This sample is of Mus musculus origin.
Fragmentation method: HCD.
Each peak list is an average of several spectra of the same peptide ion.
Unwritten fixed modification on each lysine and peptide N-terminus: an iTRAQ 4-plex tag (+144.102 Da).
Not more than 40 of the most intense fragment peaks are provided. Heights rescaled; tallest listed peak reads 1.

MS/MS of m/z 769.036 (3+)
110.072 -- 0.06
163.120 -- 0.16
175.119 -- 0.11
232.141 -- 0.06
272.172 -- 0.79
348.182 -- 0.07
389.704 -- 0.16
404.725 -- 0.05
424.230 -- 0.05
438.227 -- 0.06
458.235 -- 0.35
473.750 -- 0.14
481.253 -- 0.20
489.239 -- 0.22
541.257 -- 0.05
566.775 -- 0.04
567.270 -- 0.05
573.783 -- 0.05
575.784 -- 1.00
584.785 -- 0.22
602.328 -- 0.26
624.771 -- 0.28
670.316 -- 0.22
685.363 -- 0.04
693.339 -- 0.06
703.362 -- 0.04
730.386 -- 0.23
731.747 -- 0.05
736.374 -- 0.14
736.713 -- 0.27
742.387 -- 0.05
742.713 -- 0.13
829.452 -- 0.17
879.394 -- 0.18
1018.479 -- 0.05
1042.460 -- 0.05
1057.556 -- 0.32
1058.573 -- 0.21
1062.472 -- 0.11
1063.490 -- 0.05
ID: SEGALQVLDPGSRT[+79.9663]PDGEPR - 70%; SEGALQVLDPGS[+79.9663]RTPDGEPR - 30%
The doubt is over which residue is modified.
Species: Mus musculus
Ion assignments, assuming the first: 175.119: y(1) | 232.141: b(1) | 272.172: y(2) | 458.235: y(4) | 489.239: b(4) | 575.784: y(11)-H3PO4++ | 602.328: b(5) | 624.771: y(11)++ | 670.316: y(6) | 730.386: b(6) | 736.374: precursor-H3PO4+++ | 736.713: precursor-H3PO4+++ isotope | 829.452: b(7) | 1057.556: b(9) | 1058.573: b(9) isotope